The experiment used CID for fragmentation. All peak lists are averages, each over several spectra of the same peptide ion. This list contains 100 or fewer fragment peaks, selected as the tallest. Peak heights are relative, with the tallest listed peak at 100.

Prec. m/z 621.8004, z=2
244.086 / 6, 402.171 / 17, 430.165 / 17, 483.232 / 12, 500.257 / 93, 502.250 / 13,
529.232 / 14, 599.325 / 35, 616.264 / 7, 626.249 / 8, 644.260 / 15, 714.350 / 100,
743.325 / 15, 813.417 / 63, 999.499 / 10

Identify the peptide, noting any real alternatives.
GGEWVDVPPMR
Probability: 99%

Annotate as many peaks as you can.
y4 = 500.257 | y5 = 599.325 | y6 = 714.350 | y7 = 813.417 | y8 = 999.499 | b3 = 244.086 | b4 = 430.165 | b5 = 529.232 | b6 = 644.260 | b7 = 743.325 | y4-NH3 = 483.232 | b6-H2O = 626.249 | a4 = 402.171 | a6 = 616.264

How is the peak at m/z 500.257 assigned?
At m/z 500.257: y4, corresponding to the last 4 residues (PPMR), charge 1+.

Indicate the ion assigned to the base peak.
The peak at m/z 714.350 is the ion y6, which here means the last 6 residues (DVPPMR), charge 1+.

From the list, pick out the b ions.
b3, b4, b5, b6 and b7.

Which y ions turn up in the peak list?
y4, y5, y6, y7 and y8.